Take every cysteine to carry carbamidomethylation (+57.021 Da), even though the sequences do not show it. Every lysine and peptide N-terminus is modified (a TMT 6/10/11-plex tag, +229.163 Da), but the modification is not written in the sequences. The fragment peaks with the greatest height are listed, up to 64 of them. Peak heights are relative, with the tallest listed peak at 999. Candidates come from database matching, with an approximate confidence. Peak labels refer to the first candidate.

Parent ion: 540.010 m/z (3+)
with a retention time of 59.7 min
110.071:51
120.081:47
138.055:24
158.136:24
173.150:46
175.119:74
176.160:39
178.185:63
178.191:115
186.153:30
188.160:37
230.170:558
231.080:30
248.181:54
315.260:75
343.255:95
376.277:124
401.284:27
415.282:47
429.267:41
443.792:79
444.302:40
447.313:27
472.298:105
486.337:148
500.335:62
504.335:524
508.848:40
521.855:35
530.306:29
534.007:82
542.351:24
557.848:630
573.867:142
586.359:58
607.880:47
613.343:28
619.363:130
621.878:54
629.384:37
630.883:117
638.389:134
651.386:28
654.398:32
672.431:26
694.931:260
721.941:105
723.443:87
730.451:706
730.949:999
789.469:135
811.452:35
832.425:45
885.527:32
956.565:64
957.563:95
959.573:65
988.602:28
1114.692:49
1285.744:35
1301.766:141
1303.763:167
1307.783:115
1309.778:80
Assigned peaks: cleaved tag 230.170, a1 315.260, b1 343.255, y1 376.277, b3++ 415.282, b4++ 443.792, a2 444.302, y2 447.313, b2 472.298, b5++ 500.335, y3 504.335, parent-H2O+++ 534.007, b6++ 557.848, y7++ 573.867, b7++ 586.359, y4 619.363, b8++ 621.878, y8-H2O++ 629.384, y8++ 638.389, y6 789.469, b6 1114.692
Sequence: LEKGLDGAK - very high
PTMs: only the fixed ones; Elemental formula: C64[13C]12H131N14[15N]3O20; Calculated monoisotopic mass: 1617.0070 Da; Cleavages seen: 8 of 8; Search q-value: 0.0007; Protein's organism: Homo sapiens

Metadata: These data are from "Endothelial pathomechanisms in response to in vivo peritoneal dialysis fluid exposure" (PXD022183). The sample material stems from Homo sapiens. The proteins underwent trypsin digestion. The instrument in this experiment was Q Exactive; ions were fragmented by HCD.